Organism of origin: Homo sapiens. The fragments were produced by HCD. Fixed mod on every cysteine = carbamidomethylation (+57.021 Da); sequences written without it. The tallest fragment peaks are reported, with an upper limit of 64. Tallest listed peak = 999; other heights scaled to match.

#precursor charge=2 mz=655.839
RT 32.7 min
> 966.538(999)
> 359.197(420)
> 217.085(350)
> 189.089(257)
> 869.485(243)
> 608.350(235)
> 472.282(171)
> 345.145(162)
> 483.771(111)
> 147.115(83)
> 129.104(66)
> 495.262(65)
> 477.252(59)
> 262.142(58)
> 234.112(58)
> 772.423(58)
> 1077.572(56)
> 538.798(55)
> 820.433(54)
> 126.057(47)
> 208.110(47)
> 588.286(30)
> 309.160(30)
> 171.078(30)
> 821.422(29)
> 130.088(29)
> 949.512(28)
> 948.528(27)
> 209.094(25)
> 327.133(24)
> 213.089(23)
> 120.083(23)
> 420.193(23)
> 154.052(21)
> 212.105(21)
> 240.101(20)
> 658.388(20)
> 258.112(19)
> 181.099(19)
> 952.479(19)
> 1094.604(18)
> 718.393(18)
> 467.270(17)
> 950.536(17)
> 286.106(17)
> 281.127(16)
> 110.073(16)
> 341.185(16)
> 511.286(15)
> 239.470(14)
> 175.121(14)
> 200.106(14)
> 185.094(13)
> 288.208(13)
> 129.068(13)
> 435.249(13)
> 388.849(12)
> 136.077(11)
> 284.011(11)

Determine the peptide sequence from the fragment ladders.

The precursor ion at m/z 655.839 carries charge 2+, so its neutral mass is 1309.663 Da.

y ions in order from the C-terminus, measured from water plus a proton (19.018):
y1 147.115: +128.097 = K
y2 262.142: +115.027 = D
y3 359.197: +97.055 = P
y4 472.282: +113.085 = L/I
y6 658.388: +186.106 = a mass that would fit S + V
y7 772.423: +114.035 = N
y8 869.485: +97.062 = P
y9 966.538: +97.053 = P
y10 1094.604: +128.066 = Q
The last y ion falls 216.07 short of MH+, which corresponds to a mass that would fit D + T, or E + S

The b series is read from the N-terminus and starts from a proton (1.007):
b2 217.085: +216.078 = a mass that would fit D + T, or E + S
b3 345.145: +128.060 = Q
b? 952.479: +607.334 = an unresolved gap
Final b -> MH+ less water: 340.18 = an unresolved gap

Result: {216.078}QPPN{186.106}LPDK, incomplete where a mass is shown. L is written for L/I.

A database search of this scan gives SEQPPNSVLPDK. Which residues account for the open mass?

Gap 216.078 -> SE (216.075)
Gap 186.106 -> SV (186.100)
Total: 1309.651 Da calculated, 1309.663 Da from the precursor.

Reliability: very high
Annotated peaks:
  966.538 y9
  359.197 y3
  217.085 b2
  189.089 a2
  869.485 y8
  608.350 int. PPNSVL
  472.282 y4
  345.145 b3
  483.771 y9 2+
  147.115 y1
  129.104 y1-H2O
  495.262 int. PPNSV
  262.142 y2
  772.423 y7
  1077.572 y10-NH3
  538.798 y10-H2O 2+
  309.160 int. PPN
  130.088 y1-NH3
  949.512 y9-NH3
  948.528 y9-H2O
  327.133 b3-H2O
  213.089 int. PD
  212.105 int. PN
  240.101 int. EQ-H2O
  658.388 y6
  258.112 int. EQ
  952.479 b9
  1094.604 y10
  341.185 y3-H2O
  185.094 int. PD-CO
  435.249 y8 2+